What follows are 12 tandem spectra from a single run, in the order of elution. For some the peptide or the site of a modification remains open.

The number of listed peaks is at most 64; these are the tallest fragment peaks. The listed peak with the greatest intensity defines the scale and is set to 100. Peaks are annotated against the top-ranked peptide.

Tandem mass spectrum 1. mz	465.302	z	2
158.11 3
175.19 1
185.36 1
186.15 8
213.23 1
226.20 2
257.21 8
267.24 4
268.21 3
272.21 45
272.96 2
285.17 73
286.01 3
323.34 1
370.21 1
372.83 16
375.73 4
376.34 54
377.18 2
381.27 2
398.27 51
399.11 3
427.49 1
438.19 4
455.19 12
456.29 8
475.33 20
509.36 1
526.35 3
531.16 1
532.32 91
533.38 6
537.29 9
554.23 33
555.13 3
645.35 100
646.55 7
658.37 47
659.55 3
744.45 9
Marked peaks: 158.11 a2 | 186.15 b2 | 257.21 a3 | 267.24 b3-H2O | 285.17 b3 | 372.83 y5++ | 376.34 y1 | 377.18 y1 M+1 | 398.27 b4 | 399.11 b4 M+1 | 438.19 b5-NH3 | 455.19 b5 | 475.33 y2 | 526.35 a6 | 532.32 y3 | 533.38 y3 M+1 | 537.29 b6-NH3 | 554.23 b6 | 555.13 b6 M+1 | 645.35 y4 | 646.55 y4 M+1 | 744.45 y5
Candidate sequences:
- NAVLGVK(+229.16)	0.99
Intensity explained: 80%
Bonds covered: 5 of 6

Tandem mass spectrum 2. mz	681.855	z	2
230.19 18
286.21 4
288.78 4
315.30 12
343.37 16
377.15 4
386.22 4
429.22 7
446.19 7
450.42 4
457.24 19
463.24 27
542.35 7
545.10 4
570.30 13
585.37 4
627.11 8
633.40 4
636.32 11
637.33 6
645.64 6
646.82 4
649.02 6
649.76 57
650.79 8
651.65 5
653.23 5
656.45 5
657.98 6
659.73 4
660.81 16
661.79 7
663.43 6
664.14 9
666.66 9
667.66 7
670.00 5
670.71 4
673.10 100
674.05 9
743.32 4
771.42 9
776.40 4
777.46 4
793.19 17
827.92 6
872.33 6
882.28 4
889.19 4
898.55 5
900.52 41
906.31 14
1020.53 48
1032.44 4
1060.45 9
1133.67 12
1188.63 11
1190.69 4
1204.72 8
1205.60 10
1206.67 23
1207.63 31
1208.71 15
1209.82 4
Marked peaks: 286.21 y2-NH3 | 315.30 a1 | 343.37 b1 | 429.22 a2 | 446.19 y3-NH3 | 457.24 b2 | 463.24 y3 | 542.35 a3 | 570.30 b3 | 656.45 a4 | 673.10 precursor-H2O++ | 771.42 b5 | 776.40 y6-NH3 | 793.19 y6 | 900.52 b6 | 906.31 y7 | 1020.53 y8 | 1060.45 b7 | 1188.63 b8
Candidate sequences:
- (+229.16)-INLNSQ(+0.98)C(+57.02)QR	0.99
Intensity explained: 49%
Bonds covered: 7 of 8

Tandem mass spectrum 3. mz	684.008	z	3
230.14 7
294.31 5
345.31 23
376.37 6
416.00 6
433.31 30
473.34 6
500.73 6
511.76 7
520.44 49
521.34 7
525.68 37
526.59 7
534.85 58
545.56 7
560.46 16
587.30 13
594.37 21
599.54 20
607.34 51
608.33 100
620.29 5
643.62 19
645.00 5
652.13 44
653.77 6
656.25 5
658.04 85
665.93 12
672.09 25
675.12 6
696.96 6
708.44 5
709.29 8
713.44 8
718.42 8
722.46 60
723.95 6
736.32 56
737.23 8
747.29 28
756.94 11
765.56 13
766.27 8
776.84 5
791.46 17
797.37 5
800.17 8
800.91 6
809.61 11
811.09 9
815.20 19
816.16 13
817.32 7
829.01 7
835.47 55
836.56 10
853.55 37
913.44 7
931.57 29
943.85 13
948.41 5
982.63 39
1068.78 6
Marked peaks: 345.31 b1 | 376.37 y1 | 433.31 y2 | 520.44 y3 | 521.34 y3 M+1 | 534.85 b8++ | 560.46 y8++ | 587.30 b4 | 599.54 b9-H2O++ | 607.34 y4 | 608.33 b9++ | 652.13 y10++ | 658.04 b10++ | 718.42 y5-H2O | 722.46 b11++ | 736.32 y5 | 737.23 y5 M+1 | 747.29 b5 | 756.94 b12-H2O++ | 809.61 b13++ | 835.47 y6 | 836.56 y6 M+1 | 853.55 y14++ | 913.44 b7-H2O | 931.57 b7 | 982.63 y7
Candidate sequences:
- (+229.16)-N(+0.98)NGAC(+57.02)PSHFVESSGK(+229.16)	0.65
- (+229.16)-NN(+0.98)GAC(+57.02)PSHFVESSGK(+229.16)	0.35
The doubt is over which residue is modified.

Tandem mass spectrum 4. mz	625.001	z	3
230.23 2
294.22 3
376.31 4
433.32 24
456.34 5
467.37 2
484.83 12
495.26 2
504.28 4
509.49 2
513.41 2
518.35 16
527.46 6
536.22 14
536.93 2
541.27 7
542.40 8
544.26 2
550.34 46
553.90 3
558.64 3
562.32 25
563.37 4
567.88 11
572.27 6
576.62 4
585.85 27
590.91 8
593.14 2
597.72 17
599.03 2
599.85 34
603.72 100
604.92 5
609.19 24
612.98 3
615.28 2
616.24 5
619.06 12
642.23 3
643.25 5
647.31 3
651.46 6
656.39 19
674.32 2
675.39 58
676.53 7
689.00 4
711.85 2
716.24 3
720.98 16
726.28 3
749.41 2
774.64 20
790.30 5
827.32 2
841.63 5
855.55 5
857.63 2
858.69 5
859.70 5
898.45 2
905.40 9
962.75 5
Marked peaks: 376.31 y1 | 433.32 y2 | 484.83 y7++ | 542.40 y8++ | 550.34 b9++ | 562.32 y3 | 563.37 y3 M+1 | 572.27 b4 | 599.85 b10++ | 619.06 precursor-H2O+++ | 643.25 b5 | 651.46 y10++ | 656.39 b11++ | 675.39 y4 | 676.53 y4 M+1 | 720.98 b12++ | 749.41 b13++ | 774.64 y5 | 790.30 b6 | 905.40 b7
Candidate sequences:
- (+229.16)-AAAEAM(+15.99)N(+0.98)GHVLEGK(+229.16)	0.99
Intensity explained: 49%
Bonds covered: 9 of 13

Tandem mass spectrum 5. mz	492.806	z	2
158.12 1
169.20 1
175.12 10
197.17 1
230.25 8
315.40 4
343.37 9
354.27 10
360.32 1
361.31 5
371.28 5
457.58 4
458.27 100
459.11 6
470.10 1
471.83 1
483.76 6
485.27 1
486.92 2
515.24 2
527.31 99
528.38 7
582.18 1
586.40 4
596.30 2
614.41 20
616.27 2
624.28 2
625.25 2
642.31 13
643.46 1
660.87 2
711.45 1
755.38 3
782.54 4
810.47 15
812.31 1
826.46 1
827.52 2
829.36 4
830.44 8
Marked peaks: 175.12 y1 | 315.40 a1 | 343.37 b1 | 354.27 y3-NH3 | 371.28 y3 | 458.27 b2 | 459.11 b2 M+1 | 483.76 precursor-H2O++ | 527.31 y5 | 528.38 y5 M+1 | 586.40 a4 | 596.30 b4-H2O | 614.41 b4 | 624.28 y6-H2O | 642.31 y6 | 643.46 y6 M+1 | 711.45 b5 | 782.54 a6 | 810.47 b6
Candidate sequences:
- (+229.16)-LN(+0.98)GVPVR	0.99
Intensity explained: 85%
Bonds covered: 5 of 6

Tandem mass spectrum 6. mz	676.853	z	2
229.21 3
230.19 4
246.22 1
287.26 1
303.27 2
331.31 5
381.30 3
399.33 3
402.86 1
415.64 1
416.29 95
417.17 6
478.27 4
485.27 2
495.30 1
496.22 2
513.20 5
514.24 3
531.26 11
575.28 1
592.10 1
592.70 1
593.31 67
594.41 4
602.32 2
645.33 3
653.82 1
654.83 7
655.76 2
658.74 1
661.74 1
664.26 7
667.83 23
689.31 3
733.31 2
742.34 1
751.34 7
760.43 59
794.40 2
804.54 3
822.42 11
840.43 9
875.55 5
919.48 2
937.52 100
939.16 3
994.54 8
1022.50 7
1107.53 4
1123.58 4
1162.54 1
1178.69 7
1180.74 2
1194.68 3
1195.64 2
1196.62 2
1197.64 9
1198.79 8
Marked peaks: 229.21 y2-NH3 | 303.27 a1 | 331.31 b1 | 399.33 y4-NH3 | 416.29 y4 | 417.17 y4 M+1 | 478.27 b2 | 531.26 y5 | 575.28 b3-H2O | 593.31 b3 | 594.41 b3 M+1 | 602.32 y6 | 664.26 b4 | 667.83 precursor-H2O++ | 689.31 y7 | 742.34 y8-H2O | 751.34 b5 | 760.43 y8 | 794.40 a6 | 804.54 b6-H2O | 822.42 b6 | 875.55 y9 | 919.48 b7-H2O | 937.52 b7 | 994.54 b8 | 1022.50 y10 | 1107.53 b9 | 1178.69 b10
Candidate sequences:
- (+229.16)-TFDASAN(+0.98)GIAR	0.99
Intensity explained: 84%
Bonds covered: 10 of 10

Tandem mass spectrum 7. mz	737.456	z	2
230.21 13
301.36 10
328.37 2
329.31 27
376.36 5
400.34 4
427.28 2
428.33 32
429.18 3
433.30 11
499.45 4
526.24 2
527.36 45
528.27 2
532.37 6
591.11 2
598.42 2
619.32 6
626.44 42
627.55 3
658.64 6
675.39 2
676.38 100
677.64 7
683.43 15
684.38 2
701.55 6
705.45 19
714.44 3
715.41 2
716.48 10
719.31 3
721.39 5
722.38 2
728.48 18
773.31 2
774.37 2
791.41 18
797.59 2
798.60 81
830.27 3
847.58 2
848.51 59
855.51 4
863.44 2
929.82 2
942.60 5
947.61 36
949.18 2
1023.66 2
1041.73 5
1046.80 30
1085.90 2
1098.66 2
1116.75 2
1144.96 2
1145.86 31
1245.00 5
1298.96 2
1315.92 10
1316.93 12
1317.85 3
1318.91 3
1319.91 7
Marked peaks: 301.36 a1 | 329.31 b1 | 376.36 y1 | 400.34 a2 | 428.33 b2 | 429.18 b2 M+1 | 433.30 y2 | 499.45 a3 | 527.36 b3 | 528.27 b3 M+1 | 532.37 y3 | 598.42 a4 | 619.32 y4 | 626.44 b4 | 627.55 b4 M+1 | 676.38 y5 | 683.43 b5 | 684.38 b5 M+1 | 728.48 precursor-H2O++ | 773.31 y6-H2O | 791.41 y6 | 798.60 b6 | 848.51 y7 | 855.51 b7 | 942.60 b8 | 947.61 y8 | 1023.66 b9-H2O | 1041.73 b9 | 1046.80 y9 | 1098.66 b10 | 1145.86 y10
Candidate sequences:
- (+229.16)-VVVVGN(+0.98)GSVGK(+229.16)	0.99
Intensity explained: 81%
Bonds covered: 10 of 10

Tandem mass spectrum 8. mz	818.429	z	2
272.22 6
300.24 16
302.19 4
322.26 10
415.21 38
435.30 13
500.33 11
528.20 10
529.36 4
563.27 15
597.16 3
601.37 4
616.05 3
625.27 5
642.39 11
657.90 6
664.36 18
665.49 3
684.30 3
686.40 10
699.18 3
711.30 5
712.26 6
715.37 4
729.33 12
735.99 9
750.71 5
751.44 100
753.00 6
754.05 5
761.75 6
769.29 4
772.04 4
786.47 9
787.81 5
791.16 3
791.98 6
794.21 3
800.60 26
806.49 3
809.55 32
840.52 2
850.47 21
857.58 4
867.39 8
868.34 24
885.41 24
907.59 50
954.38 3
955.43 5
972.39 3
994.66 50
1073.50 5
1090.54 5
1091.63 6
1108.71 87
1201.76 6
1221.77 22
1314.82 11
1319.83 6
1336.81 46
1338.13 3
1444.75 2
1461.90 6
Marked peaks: 272.22 a2 | 300.24 b2 | 322.26 y2 | 415.21 b3 | 435.30 y3 | 500.33 a4 | 528.20 b4 | 529.36 b4 M+1 | 563.27 y4 | 625.27 b5-NH3 | 642.39 b5 | 664.36 y5 | 665.49 y5 M+1 | 711.30 b6-H2O | 712.26 b6-NH3 | 729.33 b6 | 751.44 y6 | 769.29 b7-NH3 | 786.47 b7 | 809.55 precursor-H2O++ | 850.47 y7 | 857.58 a8 | 867.39 b8-H2O | 868.34 b8-NH3 | 885.41 b8 | 907.59 y8 | 955.43 b9-NH3 | 972.39 b9 | 994.66 y9 | 1073.50 b10 | 1090.54 y10-H2O | 1091.63 y10-NH3 | 1108.71 y10 | 1201.76 b11 | 1221.77 y11 | 1314.82 b12 | 1319.83 y12-NH3 | 1336.81 y12 | 1444.75 b13-NH3 | 1461.90 b13
Candidate sequences:
- LWDINSGVSTQLFR	0.99
Intensity explained: 85%
Bonds covered: 12 of 13

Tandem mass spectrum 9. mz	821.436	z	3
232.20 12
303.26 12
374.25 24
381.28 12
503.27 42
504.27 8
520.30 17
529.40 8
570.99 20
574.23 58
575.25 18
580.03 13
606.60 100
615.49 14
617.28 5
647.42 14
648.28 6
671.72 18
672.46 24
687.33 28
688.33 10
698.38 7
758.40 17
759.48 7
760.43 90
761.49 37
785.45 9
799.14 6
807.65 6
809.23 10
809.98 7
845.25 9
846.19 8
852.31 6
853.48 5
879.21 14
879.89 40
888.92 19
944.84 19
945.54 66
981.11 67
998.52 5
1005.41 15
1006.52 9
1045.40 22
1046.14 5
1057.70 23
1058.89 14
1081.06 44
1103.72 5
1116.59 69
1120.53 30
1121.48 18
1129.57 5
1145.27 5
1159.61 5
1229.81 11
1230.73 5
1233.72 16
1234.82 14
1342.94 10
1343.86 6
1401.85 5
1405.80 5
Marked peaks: 232.20 y2 | 303.26 y3 | 374.25 y4 | 503.27 y5 | 504.27 y5 M+1 | 529.40 b8++ | 574.23 y6 | 575.25 y6 M+1 | 580.03 b9++ | 615.49 b10++ | 617.28 y12++ | 647.42 b4 | 648.28 b4 M+1 | 671.72 b11++ | 687.33 y7 | 688.33 y7 M+1 | 758.40 y8 | 759.48 y8 M+1 | 760.43 b5 | 761.49 b5 M+1 | 888.92 b15++ | 944.84 b16++ | 1005.41 y10 | 1006.52 y10 M+1 | 1045.40 b18++ | 1057.70 b8 | 1058.89 b8 M+1 | 1081.06 b19++ | 1120.53 y11 | 1121.48 y11 M+1 | 1229.81 b10 | 1230.73 b10 M+1 | 1233.72 y12 | 1234.82 y12 M+1 | 1342.94 b11 | 1343.86 b11 M+1 | 1405.80 y14
Candidate sequences:
- (+229.16)-NVGFIPTVTAIDC(+57.02)SAIAEAAGR	0.99
Intensity explained: 57%
Bonds covered: 14 of 21
Termini: one end was not made by the enzyme

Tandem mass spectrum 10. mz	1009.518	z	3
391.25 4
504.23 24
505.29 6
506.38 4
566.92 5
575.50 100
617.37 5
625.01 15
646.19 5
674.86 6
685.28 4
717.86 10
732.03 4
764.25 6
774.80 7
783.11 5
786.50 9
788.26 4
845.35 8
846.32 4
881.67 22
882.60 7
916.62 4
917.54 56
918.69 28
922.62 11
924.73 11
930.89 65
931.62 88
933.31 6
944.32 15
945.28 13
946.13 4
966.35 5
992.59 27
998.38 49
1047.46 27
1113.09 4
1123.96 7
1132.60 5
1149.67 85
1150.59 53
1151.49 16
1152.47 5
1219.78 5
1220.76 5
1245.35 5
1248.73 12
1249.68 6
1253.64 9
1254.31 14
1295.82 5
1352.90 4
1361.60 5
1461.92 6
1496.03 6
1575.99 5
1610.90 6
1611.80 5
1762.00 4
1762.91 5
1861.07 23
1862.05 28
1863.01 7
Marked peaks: 504.23 y4 | 505.29 y4 M+1 | 575.50 y9++ | 617.37 y5 | 625.01 y10++ | 717.86 y12++ | 786.50 b5 | 916.62 b6-NH3 | 924.73 y7 | 998.38 y17++ | 1047.46 y18++ | 1132.60 y9-NH3 | 1149.67 y9 | 1150.59 y9 M+1 | 1248.73 y10 | 1249.68 y10 M+1
Candidate sequences:
- (+229.16)-LQTLTM(+15.99)PGNYLNGEVPQC(+57.02)FITNNR at M+1	0.50
- (+229.16)-LQTLTM(+15.99)PGNYLN(+0.98)GEVPQC(+57.02)FITNNR	0.25
- (+229.16)-LQTLTM(+15.99)PGN(+0.98)YLNGEVPQC(+57.02)FITNNR	0.10
Deamidation and a 13C precursor both add about 1 Da.

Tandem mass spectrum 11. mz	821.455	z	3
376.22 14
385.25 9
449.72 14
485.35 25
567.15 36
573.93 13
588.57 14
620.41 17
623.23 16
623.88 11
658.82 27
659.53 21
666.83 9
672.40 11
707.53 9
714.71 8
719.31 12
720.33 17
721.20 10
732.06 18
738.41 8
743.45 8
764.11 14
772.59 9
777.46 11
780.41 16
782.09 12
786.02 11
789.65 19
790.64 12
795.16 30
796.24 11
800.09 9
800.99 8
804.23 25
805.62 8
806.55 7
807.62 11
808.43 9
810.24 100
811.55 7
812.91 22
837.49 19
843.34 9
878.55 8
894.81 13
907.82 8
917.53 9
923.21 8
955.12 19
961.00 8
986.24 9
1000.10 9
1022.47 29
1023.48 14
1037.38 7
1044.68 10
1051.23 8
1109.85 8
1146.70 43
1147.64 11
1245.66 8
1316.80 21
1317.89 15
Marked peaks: 376.22 y1 | 567.15 b10++ | 573.93 y9++ | 707.53 b13++ | 738.41 y12-H2O++ | 764.11 b14++ | 780.41 y5 | 837.49 y6 | 1146.70 y9 | 1147.64 y9 M+1 | 1245.66 b11 | 1316.80 b12 | 1317.89 b12 M+1
Candidate sequences:
- (+229.16)-AVADAGAIAYLAPLVGSDDSK(+229.16)	0.90
Intensity explained: 23%
Bonds covered: 8 of 20
Termini: one end was not made by the enzyme

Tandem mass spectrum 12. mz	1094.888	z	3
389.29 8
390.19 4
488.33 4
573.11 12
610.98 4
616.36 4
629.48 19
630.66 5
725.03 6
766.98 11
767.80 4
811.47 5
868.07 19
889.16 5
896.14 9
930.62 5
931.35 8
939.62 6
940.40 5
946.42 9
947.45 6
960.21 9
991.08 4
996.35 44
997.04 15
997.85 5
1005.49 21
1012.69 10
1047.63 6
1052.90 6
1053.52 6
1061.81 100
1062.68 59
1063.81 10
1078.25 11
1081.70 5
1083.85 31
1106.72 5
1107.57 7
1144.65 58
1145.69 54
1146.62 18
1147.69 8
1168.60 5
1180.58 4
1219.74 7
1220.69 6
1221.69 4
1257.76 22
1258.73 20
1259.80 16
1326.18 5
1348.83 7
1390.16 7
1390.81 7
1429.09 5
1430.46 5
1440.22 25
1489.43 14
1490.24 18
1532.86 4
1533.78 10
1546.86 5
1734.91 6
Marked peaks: 389.29 y3 | 488.33 y4 | 573.11 y10++ | 616.36 y5 | 629.48 y11++ | 889.16 y16++ | 896.14 b15++ | 930.62 b16-H2O++ | 939.62 b16++ | 946.42 y8 | 947.45 y8 M+1 | 1047.63 y9 | 1106.72 b8 | 1144.65 y10 | 1168.60 b20++ | 1219.74 b9 | 1220.69 b9 M+1 | 1257.76 y11 | 1258.73 y11 M+1
Candidate sequences:
- (+229.16)-QAFTADGWLQTGDIGSM(+15.99)LPTGC(+57.02)LQVVDR at M+1	0.45
- (+229.16)-Q(+0.98)AFTADGWLQTGDIGSM(+15.99)LPTGC(+57.02)LQVVDR	0.35
- (+229.16)-QAFTADGWLQ(+0.98)TGDIGSM(+15.99)LPTGC(+57.02)LQVVDR	0.05
Deamidation and a 13C precursor both add about 1 Da.

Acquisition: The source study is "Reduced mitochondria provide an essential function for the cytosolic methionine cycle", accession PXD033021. Source species: Paratrimastix pyriformis. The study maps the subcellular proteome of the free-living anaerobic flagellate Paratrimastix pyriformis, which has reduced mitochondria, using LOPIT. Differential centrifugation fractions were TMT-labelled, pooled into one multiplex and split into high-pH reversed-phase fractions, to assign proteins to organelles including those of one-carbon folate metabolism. Sample details: material: cells; tmt channels: differential centrifugation subcellular fractions (LOPIT). Digested with trypsin. Spectra from Orbitrap Fusion, fragmentation method CID. Fragments were measured at unit resolution, so match them within 0.5 m/z.